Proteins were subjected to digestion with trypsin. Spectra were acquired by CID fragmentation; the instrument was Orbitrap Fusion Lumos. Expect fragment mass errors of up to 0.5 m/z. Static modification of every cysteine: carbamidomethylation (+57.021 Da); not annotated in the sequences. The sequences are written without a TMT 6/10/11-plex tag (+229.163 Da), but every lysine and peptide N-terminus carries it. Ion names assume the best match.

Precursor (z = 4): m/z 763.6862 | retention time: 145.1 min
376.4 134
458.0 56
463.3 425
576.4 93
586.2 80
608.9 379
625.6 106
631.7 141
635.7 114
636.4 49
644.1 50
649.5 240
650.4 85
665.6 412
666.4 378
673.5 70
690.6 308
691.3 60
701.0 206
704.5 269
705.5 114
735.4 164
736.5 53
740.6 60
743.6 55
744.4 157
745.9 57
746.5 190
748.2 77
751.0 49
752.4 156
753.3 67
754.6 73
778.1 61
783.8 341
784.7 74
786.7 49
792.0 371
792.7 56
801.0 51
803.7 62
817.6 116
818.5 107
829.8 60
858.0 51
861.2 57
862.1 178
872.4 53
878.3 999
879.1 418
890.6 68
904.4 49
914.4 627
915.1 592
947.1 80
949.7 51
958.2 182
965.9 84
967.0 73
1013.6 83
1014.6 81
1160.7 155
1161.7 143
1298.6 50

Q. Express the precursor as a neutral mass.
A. 3050.716 Da, found by subtracting 1.00728 from the m/z and multiplying the difference by 4.

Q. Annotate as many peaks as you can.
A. 746.5 [y4], 829.8 [y13^2], 878.3 [y14^2], 631.7 [y15^3], 783.8 [y19^3], 704.5 [b4], 817.6 [b5], 1013.6 [b7], 1160.7 [b8], 649.5 [b9^2], 754.6 [b11^2], 705.5 [b4 isotope], 1161.7 [b8 isotope]

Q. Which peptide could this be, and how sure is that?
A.
1. LVFDIPVFHPLVDPTSGELDVKR: 0.99

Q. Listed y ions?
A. y4, y13, y14, y15 and y19.

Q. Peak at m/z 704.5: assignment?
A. What appears at m/z 704.5 is b4, namely the first 4 residues (LVFD), charge 1+.

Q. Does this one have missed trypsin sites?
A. 1; cleavage was missed after K22.

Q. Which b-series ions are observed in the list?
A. b4, b5, b7, b8, b9 and b11.